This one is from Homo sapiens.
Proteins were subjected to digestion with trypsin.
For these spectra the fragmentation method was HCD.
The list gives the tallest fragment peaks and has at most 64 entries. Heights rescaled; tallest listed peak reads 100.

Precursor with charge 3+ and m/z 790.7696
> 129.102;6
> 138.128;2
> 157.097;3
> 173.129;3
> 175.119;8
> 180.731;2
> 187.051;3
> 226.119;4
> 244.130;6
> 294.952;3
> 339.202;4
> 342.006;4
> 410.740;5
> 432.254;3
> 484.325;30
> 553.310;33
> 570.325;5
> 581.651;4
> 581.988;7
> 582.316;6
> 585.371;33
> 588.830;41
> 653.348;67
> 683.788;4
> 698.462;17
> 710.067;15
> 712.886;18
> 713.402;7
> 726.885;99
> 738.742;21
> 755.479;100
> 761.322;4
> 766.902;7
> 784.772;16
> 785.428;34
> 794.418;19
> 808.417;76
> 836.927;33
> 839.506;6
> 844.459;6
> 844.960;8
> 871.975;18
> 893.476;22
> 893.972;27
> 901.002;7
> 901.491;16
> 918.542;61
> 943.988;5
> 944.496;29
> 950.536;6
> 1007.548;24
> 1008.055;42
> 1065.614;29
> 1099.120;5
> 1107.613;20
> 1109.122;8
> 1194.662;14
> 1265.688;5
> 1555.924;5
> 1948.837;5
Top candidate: GVSINVLRHEAEFYGITPLVR
Match confidence: firm, 99%
PTMs: none
Formula: C108H172N30O30
Monoisotopic mass: 2369.2856 Da
Cleavages seen: 16 of 20
From protein: BTB/POZ domain-containing protein KCTD3 (KCTD3, Q9Y597)
Taxon: Homo sapiens
Neutral mass: 2369.287 Da
Residues the ladder does not order: G1-V2, H9-E10, P18-V20
Explained peaks:
> 129.102;6 = a2
> 138.128;2 = ?
> 157.097;3 = b2
> 173.129;3 = ?
> 175.119;8 = y1
> 180.731;2 = ?
> 187.051;3 = ?
> 226.119;4 = b3-H2O
> 244.130;6 = b3
> 294.952;3 = ?
> 339.202;4 = b4-H2O
> 342.006;4 = ?
> 410.740;5 = ?
> 432.254;3 = ?
> 484.325;30 = y4
> 553.310;33 = b10++
> 570.325;5 = b6
> 581.651;4 = ?
> 581.988;7 = ?
> 582.316;6 = ?
> 585.371;33 = y5
> 588.830;41 = b11++
> 653.348;67 = b12++
> 683.788;4 = ?
> 698.462;17 = y6
> 710.067;15 = ?
> 712.886;18 = ?
> 713.402;7 = ?
> 726.885;99 = b13++
> 738.742;21 = y19+++
> 755.479;100 = y7
> 761.322;4 = ?
> 766.902;7 = ?
> 784.772;16 = precursor-H2O+++
> 785.428;34 = ?
> 794.418;19 = ?
> 808.417;76 = b14++
> 836.927;33 = b15++
> 839.506;6 = b8
> 844.459;6 = y14++
> 844.960;8 = y14++ isotope
> 871.975;18 = ?
> 893.476;22 = b16++
> 893.972;27 = b16++ isotope
> 901.002;7 = y15++
> 901.491;16 = ?
> 918.542;61 = y8
> 943.988;5 = b17++
> 944.496;29 = ?
> 950.536;6 = y16++
> 1007.548;24 = y17++
> 1008.055;42 = y17++ isotope
> 1065.614;29 = y9
> 1099.120;5 = ?
> 1107.613;20 = y19++
> 1109.122;8 = ?
> 1194.662;14 = y10
> 1265.688;5 = y11
> 1555.924;5 = ?
> 1948.837;5 = ?